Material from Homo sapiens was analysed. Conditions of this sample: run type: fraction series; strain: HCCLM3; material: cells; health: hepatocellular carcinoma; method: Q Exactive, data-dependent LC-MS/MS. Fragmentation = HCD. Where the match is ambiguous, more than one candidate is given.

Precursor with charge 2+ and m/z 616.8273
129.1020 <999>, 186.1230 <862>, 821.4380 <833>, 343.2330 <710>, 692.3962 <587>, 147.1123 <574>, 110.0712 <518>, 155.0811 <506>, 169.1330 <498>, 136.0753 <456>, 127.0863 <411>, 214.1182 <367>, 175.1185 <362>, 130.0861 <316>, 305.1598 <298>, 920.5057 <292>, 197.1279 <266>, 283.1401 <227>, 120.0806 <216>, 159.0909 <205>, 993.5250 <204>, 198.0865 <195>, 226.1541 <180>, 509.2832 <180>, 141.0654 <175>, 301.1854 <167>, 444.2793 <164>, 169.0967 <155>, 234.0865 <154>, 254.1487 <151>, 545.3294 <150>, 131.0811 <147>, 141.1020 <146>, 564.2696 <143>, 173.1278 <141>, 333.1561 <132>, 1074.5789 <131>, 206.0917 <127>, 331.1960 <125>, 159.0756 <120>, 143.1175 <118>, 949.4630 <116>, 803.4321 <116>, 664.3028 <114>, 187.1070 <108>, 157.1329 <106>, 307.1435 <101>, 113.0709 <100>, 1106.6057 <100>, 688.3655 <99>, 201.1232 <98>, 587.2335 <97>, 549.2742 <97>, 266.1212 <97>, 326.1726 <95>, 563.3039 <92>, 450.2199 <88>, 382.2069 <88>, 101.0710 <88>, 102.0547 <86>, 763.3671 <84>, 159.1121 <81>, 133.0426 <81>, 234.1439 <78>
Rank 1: GTGPVEFTTPVK (near certain)
Modifications: none
Chemical formula: C56H89N13O18
Monoisotopic mass: 1231.6449 Da
Precursor mass error: -3.9 ppm
Explained intensity: 42%
Cleavages seen: 9 of 11
Taxon: Homo sapiens
Precursor neutral mass: 1231.640 Da
Identified fragments:
| m/z | ion |
|---|---|
| 102.0547 | E immonium |
| 120.0806 | F immonium |
| 129.1020 | y_1-H2O |
| 130.0861 | y_1-NH3 |
| 131.0811 | a_2 |
| 141.0654 | b_2-H2O |
| 147.1123 | y_1 |
| 159.0756 | b_2 |
| 198.0865 | b_3-H2O |
| 254.1487 | internal GPV |
| 326.1726 | internal PVE |
| 343.2330 | y_3 |
| 444.2793 | y_4 |
| 509.2832 | y_9^2 |
| 545.3294 | y_5 |
| 692.3962 | y_6 |
| 803.4321 | y_7-H2O |
| 821.4380 | y_7 |
| 920.5057 | y_8 |
| 1074.5789 | y_10 |